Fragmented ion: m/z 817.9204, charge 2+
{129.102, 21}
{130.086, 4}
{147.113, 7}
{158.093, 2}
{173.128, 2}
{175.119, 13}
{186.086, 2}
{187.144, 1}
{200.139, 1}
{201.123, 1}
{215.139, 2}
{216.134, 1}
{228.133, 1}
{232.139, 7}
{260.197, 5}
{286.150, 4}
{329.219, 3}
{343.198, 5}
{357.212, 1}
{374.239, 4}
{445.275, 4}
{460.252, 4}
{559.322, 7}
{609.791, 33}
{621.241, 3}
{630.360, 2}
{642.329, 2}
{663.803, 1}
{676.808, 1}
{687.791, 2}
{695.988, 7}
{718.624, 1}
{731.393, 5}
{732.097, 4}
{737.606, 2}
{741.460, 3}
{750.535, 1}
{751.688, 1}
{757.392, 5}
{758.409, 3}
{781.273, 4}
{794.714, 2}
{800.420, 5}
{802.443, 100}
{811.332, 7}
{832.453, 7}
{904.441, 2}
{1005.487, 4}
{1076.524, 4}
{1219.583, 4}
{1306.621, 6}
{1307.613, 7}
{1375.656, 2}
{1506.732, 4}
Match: KSISSD[+57.0215]QTTANANIK (0.70)
Neutral mass: 1633.826 Da
Identified fragments:
129.102,y1-H2O
147.113,y1
832.453,y8
559.322,y5
1306.621,y12
260.197,y2
731.393,y7
374.239,y3
1219.583,y11
1506.732,y14
445.275,y4
130.086,y1-NH3
1076.524,b10
1005.487,b9
329.219,b3
630.360,y6
904.441,b8
1375.656,b13
216.134,b2
357.212,y3-NH3

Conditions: This sample is of Arabidopsis thaliana origin. The sample: strain: Col-0; material: roots; treatment: naphthyl acetic acid; dose: 5 µM; time: 3 days after treatment (17 days growth); medium: 0.3x Murashige and Skoog, 1% sucrose, liquid; extract: anti-GFP co-immunoprecipitation of crosslinked microsomes. The protease here was trypsin. Data acquired on Q Exactive.